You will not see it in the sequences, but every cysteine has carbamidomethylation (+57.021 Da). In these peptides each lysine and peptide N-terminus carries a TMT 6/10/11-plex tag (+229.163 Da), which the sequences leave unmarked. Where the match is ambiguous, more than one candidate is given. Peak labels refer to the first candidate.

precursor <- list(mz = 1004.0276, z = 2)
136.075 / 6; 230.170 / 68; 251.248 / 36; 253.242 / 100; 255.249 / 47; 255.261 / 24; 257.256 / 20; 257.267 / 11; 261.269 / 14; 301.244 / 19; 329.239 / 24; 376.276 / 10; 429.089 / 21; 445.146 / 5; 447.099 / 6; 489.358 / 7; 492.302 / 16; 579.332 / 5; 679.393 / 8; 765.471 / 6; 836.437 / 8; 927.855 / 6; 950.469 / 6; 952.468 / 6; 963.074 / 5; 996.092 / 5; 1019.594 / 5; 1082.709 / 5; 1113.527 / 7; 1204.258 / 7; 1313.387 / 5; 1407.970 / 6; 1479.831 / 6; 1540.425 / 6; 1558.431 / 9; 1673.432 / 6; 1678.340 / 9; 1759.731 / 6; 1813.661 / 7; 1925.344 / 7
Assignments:
- y1 +K, 376.276
- y2 +L, 489.358
- y4 +EF, 765.471
- b1 +V, 329.239
- b2 +Y, 492.302
- b3 +S, 579.332
- b5 +QE, 836.437
- b6 +N, 950.469
- b7 +Y, 1113.527
- a1, 301.244
- imm(Y), 136.075
- cleaved tag, 230.170
Likeliest peptide: VYSQENYEEFLK 99%
Chemical formula: C87[13C]8H141N17[15N]2O28
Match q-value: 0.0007
Protein: Fatty acid-binding protein, liver-type (A0A3Q2GN34)
Residues: 9-20
Organism: Cyprinodon variegatus
Measured neutral mass: 2006.041 Da
Peptide ends: one end was not made by the enzyme

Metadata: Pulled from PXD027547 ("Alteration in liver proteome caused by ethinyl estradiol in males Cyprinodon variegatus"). Sample: Cyprinodon variegatus. Experimental condition: run type: fraction series; material: liver; sex: male; TMT mix: 5 ethinyl estradiol 100 ng/L pools and 5 solvent control (DMSO) pools; time: 7 days exposure. enzyme=trypsin. The instrument used was LTQ Orbitrap Elite.